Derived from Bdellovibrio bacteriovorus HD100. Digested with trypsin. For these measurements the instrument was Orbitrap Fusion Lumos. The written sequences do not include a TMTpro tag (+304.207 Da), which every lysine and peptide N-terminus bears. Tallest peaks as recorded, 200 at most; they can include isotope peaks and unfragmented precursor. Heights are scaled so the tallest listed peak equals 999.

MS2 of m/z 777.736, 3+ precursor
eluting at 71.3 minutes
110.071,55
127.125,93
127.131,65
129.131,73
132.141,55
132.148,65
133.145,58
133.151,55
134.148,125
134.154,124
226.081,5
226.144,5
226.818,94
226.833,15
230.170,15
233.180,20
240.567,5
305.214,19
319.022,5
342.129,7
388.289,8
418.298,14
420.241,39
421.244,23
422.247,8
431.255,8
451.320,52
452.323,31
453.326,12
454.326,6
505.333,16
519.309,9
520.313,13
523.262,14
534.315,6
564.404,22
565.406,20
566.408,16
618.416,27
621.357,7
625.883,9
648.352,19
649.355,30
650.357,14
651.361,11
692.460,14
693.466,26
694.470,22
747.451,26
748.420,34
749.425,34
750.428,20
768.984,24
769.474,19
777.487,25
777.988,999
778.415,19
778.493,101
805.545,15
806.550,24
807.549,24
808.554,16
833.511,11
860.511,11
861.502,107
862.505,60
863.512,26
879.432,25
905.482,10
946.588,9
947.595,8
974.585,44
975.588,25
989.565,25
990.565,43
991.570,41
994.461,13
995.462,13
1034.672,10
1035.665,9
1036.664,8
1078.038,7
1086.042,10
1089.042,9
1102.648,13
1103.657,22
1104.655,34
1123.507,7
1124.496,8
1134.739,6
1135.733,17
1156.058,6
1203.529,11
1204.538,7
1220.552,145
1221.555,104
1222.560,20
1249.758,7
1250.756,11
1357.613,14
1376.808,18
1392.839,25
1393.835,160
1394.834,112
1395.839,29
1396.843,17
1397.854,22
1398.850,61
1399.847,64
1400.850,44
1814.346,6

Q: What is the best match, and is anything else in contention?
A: LSIENLHPEDLNEYANR
Confidence in the match: almost certain, 99%

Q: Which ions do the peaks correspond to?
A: y(10) (1220.55) | reporter (134.15) | reporter (134.15) | b(5) (861.50) | y(10) M+1 (1221.56) | reporter (127.13) | reporter (129.13) | reporter (127.13) | reporter (132.15) | b(5) M+1 (862.51) | reporter (133.15) | H immonium (110.07) | reporter (133.15) | reporter (132.14) | b(6) (974.59) | b(3) (618.42) | b(4) (747.45) | b(5) M+2 (863.51) | b(6) M+1 (975.59) | y(7) (879.43) | y(10) M+2 (1222.56) | whole tag (305.21) | b(2) (505.33) | y(4) (523.26) | y(11) (1357.61) | b(1) (418.30) | y(8) M+1 (995.46) | y(8) (994.46) | a(5) (833.51) | y(10)-NH3 (1203.53) | a(6) (946.59) | a(6) M+1 (947.60) | int PED (342.13) | y(9) (1123.51) | y(10)-NH3 M+1 (1204.54)
Apparently also in the isolation window: DVEVLQIK [z=2] - y(1) (451.32) | b(2) (519.31) | y(2) (564.40) | b(3) (648.35) | y(3) (692.46) | y(4) (805.55) | b(5) (860.51)